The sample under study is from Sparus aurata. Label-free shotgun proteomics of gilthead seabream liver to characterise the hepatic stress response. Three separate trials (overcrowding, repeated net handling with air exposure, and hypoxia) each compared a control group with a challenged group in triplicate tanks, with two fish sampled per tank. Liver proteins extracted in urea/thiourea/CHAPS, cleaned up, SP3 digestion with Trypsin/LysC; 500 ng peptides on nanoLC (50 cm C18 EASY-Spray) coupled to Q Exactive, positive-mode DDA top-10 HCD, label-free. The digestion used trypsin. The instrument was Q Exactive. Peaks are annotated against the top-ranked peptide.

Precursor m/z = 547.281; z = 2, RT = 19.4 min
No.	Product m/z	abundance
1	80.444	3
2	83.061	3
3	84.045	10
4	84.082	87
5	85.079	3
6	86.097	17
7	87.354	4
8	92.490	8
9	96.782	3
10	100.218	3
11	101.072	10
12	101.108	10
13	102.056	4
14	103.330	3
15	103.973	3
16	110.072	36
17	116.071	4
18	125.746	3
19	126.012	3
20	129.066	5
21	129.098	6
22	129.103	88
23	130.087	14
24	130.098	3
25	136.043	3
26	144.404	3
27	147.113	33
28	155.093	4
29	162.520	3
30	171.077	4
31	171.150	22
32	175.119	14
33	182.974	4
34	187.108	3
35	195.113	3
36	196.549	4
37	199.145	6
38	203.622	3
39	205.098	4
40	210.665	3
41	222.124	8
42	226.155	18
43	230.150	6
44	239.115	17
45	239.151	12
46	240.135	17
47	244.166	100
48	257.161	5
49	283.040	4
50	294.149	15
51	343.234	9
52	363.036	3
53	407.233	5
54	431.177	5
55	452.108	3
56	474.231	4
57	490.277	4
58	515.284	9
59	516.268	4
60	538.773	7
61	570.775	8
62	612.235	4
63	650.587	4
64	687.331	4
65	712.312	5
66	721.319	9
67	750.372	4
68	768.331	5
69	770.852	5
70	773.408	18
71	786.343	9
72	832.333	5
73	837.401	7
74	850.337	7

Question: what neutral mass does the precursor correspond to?
1092.547 Da, the result of (m/z minus 1.00728) times 2.

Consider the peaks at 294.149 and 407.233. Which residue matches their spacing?
A difference of 113.084 is observed; it matches leucine or isoleucine (L/I), residue mass 113.084.

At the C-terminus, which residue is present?
K, lysine.

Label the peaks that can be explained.
84.045 [Imm-E-H2O], 84.082 [Imm-K-NH3], 86.097 [Imm-L/I], 101.072 [Imm-Q], 101.108 [a1], 102.056 [Imm-E], 129.103 [y1-H2O], 130.087 [y1-NH3], 147.113 [y1], 230.150 [y2-CH4SO], 239.151 [b2-H2O], 240.135 [b2-NH3], 257.161 [b2], 294.149 [y2], 343.234 [y3-CH4SO], 407.233 [y3], 474.231 [b8++], 515.284 [prec-CH4SO++], 538.773 [prec-NH3++], 687.331 [b6], 750.372 [y6], 773.408 [y7-CH4SO], 837.401 [y7]

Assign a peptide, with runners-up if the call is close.
KQSVEDIM[+15.9949]K
Assignment confidence: 0.99

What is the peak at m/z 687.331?
m/z 687.331 corresponds to b6, i.e. the first 6 residues (KQSVED), charge 1+.

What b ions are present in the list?
b2, b6 and b8.

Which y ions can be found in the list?
y1, y2, y3, y6 and y7.